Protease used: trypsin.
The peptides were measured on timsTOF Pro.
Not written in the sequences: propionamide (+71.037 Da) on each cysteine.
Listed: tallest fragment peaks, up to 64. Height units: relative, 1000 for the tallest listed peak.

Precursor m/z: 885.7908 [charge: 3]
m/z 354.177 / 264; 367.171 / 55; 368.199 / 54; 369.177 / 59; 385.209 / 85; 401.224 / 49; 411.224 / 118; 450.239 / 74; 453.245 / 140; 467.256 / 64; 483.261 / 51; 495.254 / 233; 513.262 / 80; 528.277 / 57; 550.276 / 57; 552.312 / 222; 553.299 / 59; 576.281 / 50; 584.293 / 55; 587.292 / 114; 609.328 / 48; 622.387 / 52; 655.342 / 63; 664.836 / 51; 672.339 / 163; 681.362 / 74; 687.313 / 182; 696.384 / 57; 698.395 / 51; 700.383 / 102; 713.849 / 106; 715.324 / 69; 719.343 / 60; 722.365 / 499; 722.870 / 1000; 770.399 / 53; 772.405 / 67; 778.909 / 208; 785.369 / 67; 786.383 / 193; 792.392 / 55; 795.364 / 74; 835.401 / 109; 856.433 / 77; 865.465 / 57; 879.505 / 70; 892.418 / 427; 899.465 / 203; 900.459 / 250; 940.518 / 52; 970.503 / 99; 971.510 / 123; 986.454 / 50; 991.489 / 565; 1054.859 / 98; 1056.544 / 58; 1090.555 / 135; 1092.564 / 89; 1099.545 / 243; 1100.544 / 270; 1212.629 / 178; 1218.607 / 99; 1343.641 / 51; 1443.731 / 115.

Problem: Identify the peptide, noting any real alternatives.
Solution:
1. EALAQCVLAEIPQQVVGYFNTYK | almost certain

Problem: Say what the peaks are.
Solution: int. PQQ at 354.177; b4 at 385.209; y3 at 411.224; int. PQQV at 453.245; b5-18 at 495.254; b5 at 513.262; int. PQQVV at 552.312; y11-18^2 at 664.836; y5 at 672.339; b6 at 687.313; y12-17^2 at 713.849; y12^2 at 722.365; y13-17^2 at 770.399; y13^2 at 778.909; b7 at 786.383; y6 at 835.401; y7 at 892.418; b8 at 899.465; b9 at 970.503; y8 at 991.489; y9 at 1090.555; b10 at 1099.545; b10 isotope at 1100.544; b11 at 1212.629; y10 at 1218.607; y12 at 1443.731

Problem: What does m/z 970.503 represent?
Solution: You are looking at b9 at m/z 970.503, which corresponds to the first 9 residues (EALAQCVLA), charge 1+.

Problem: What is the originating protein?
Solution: Copine-3 (CPNE3, O75131), residues 501 to 523.